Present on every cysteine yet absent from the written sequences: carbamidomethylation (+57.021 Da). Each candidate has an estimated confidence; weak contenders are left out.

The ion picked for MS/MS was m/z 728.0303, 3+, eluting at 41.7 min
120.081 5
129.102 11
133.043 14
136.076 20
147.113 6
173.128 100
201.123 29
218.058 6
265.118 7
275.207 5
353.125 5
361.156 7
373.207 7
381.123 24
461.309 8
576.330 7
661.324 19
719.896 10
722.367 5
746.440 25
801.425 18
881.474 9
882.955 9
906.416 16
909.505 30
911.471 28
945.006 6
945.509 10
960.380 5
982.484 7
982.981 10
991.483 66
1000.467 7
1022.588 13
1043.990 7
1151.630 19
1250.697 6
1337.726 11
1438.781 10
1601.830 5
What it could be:
  TVCGYYTSVEIYGLDSVKK [confident]
Modifications: only the fixed ones
Chemical formula: C98H152N22O32S
Theoretical neutral mass: 2181.0664 Da
Matched intensity: 87%
Cleavages seen: 15 of 18
Assigned peaks:
120.081 5 unassigned
129.102 11 y1-H2O+
133.043 14 immonium C(cam)
136.076 20 immonium Y
147.113 6 y1+
173.128 100 a2+
201.123 29 b2+
218.058 6 int. CG
265.118 7 int. YT
275.207 5 y2+
353.125 5 unassigned
361.156 7 b3+
373.207 7 unassigned
381.123 24 int. CGY
461.309 8 y4+
576.330 7 y5+
661.324 19 y17+++
719.896 10 y13++
722.367 5 unassigned
746.440 25 y7+
801.425 18 y14++
881.474 9 unassigned
882.955 9 y15++
906.416 16 unassigned
909.505 30 y8+
911.471 28 y16++
945.006 6 unassigned
945.509 10 unassigned
960.380 5 unassigned
982.484 7 y17-H2O++
982.981 10 y17-H2O++ iso1
991.483 66 y17++
1000.467 7 unassigned
1022.588 13 y9+
1043.990 7 unassigned
1151.630 19 y10+
1250.697 6 y11+
1337.726 11 y12+
1438.781 10 y13+
1601.830 5 y14+

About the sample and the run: Sample conditions: run type: standard. Fragmentation type: HCD. Origin: chemical peptide synthesis.